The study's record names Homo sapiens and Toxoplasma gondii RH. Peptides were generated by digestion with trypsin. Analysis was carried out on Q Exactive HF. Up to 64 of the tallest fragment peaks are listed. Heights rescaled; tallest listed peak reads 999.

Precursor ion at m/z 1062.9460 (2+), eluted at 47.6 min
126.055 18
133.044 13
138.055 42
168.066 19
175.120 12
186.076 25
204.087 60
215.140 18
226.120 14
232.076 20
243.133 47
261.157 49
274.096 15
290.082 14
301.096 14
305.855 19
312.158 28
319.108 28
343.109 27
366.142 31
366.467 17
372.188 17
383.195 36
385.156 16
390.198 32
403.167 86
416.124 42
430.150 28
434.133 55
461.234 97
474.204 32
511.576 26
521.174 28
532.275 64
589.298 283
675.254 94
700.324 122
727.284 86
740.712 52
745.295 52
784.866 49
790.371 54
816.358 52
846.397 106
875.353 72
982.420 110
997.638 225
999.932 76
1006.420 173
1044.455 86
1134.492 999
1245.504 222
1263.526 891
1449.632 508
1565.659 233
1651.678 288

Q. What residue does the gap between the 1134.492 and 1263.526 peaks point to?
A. Observed 129.034, residue mass 129.043, matched to glutamate (E).

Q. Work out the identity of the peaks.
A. 261.16 y2 +NK, 390.20 y3 +E, 461.23 y4 +A, 532.28 y5 +A, 589.30 y6 +G, 846.40 y8 +EQ, 1006.42 y9 +C[Carbamidomethyl], 1134.49 y11 +AG, 1263.53 y12 +E, 1449.63 y14 +SV, 1651.68 y16 +SD, 243.13 b2 +LE, 403.17 b3 +C[Carbamidomethyl], 474.20 b4 +A, 372.19 y3-H2O, 700.32 y7-NH3, 1245.50 y12-H2O, 385.16 b3-H2O, 745.30 b7-H2O, 215.14 a2, 232.08 internal-C[Carbamidomethyl]A, 290.08 internal-EC[Carbamidomethyl], 301.10 internal-C[Carbamidomethyl]AS-H2O, 319.11 internal-C[Carbamidomethyl]AS, 434.13 internal-C[Carbamidomethyl]ASD, 133.04 imm. C(cam)

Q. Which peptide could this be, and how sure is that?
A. {"LEC[Carbamidomethyl]ASDSVEAGC[Carbamidomethyl]EQGAAENK": "99%"}

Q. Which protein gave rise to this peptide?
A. tRNA (adenine(58)-N(1))-methyltransferase (BN1205_108100, A0A0F7V1B9, Toxoplasma gondii), residues 463 to 482.